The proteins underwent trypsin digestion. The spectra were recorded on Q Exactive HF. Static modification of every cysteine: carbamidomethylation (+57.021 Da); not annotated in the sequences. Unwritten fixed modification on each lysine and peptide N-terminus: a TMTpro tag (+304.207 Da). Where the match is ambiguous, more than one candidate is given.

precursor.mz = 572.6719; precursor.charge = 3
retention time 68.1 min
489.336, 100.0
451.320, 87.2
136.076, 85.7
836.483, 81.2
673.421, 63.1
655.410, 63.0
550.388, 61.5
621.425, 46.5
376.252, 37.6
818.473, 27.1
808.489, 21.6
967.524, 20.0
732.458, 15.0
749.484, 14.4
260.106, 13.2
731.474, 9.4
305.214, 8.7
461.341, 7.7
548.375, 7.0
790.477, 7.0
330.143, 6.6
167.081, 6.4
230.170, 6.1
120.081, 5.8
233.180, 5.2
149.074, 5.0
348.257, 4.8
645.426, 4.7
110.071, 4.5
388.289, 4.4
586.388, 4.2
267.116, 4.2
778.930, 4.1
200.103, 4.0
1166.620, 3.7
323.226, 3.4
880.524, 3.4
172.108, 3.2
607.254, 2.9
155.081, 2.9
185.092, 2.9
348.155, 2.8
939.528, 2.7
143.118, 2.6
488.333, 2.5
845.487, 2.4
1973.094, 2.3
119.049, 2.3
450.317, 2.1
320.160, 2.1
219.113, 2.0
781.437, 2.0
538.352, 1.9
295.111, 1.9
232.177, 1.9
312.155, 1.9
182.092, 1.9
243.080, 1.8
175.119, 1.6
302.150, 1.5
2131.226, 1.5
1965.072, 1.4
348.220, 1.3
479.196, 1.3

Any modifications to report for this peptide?
No modifications to list.

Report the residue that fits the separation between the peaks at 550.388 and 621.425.
The interval measures 71.037 and matches alanine (A), residue mass 71.037.

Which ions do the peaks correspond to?
  489.336 b2
  451.320 y1
  136.076 Y immonium
  836.483 b5
  673.421 b4
  655.410 b4-H2O
  550.388 y2
  621.425 y3
  376.252 b1
  818.473 b5-H2O
  808.489 a5
  967.524 b6
  732.458 y4-NH3
  749.484 y4
  260.106 internal-MQ
  731.474 y4-H2O
  305.214 whole tag
  461.341 a2
  330.143 internal-PSY-H2O
  167.081 internal-PS-H2O
  348.257 a1
  645.426 a4
  586.388 b3
  267.116 internal-YM-CO
  200.103 internal-QA
  1166.620 b8
  880.524 y5
  172.108 internal-QA-CO
  607.254 internal-PSYMQ
  185.092 internal-PS
  348.155 internal-PSY
  939.528 a6
  295.111 internal-YM
  479.196 internal-PSYM

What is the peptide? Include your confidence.
AIPSYMQAVK [99%]

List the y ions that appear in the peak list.
y1, y2, y3, y4 and y5.

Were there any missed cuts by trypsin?
No missed sites.